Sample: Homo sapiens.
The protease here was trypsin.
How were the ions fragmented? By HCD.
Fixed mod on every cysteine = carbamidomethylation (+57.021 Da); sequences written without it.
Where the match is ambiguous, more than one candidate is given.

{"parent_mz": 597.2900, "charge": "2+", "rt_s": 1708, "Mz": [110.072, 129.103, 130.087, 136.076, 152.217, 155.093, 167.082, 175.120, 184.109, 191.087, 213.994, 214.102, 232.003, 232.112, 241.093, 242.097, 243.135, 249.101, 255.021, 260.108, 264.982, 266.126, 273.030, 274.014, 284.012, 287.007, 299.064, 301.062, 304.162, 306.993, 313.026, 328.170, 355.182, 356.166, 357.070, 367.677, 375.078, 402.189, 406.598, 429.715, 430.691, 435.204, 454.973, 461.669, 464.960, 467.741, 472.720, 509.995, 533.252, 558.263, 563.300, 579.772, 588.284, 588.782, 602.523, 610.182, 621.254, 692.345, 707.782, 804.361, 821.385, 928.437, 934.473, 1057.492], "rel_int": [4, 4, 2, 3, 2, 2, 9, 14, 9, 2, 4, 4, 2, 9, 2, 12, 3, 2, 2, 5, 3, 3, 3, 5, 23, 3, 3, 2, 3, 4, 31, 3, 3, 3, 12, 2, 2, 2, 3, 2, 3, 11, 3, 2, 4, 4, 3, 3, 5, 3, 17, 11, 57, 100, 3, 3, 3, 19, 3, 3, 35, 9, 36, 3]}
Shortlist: {"QMIEEKMER": "confident"}
Mods: none
Calculated mass: 1192.5580 Da
Precursor mass error: +6.2 ppm
Source protein: Complexin-4 (CPLX4, Q7Z7G2)
Precursor neutral mass: 1192.565 Da
Residues the ladder does not order: Q1-M2
Identified fragments:
175.120  y1
232.112  a2
242.097  b2-H2O
243.135  internal IE
260.108  b2
304.162  y2
355.182  b3-H2O
356.166  b3-NH3
402.189  y6-H2O 2+
435.204  y3
467.741  y7 2+
563.300  y4
588.284  precursor-H2O 2+
588.782  precursor-NH3 2+
692.345  y5
804.361  y6-NH3
821.385  y6
934.473  y7